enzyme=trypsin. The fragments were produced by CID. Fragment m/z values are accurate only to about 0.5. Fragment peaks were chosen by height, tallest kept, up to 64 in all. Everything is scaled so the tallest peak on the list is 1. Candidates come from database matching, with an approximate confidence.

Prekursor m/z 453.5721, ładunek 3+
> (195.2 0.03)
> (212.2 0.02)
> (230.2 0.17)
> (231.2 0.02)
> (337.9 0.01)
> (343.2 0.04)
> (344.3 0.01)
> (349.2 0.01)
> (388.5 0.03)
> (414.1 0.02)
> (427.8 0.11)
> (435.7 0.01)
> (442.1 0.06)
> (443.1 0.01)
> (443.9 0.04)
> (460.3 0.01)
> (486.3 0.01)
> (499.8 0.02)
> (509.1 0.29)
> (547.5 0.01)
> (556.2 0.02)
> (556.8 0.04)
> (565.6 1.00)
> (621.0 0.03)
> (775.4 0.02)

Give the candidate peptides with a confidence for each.
TQILQTSTHSSR
Match confidence: near certain

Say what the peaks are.
230.2 is b2 | 343.2 is b3 | 388.5 is y7++ | 509.1 is y9++ | 565.6 is y10++ | 775.4 is y7

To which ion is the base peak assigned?
You are looking at y10++ at m/z 565.6, which corresponds to the last 10 residues (ILQTSTHSSR), charge 2+.

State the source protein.
Keratin, type II cytoskeletal 1b (Krt77, Q6IFZ6), residues 556 to 567.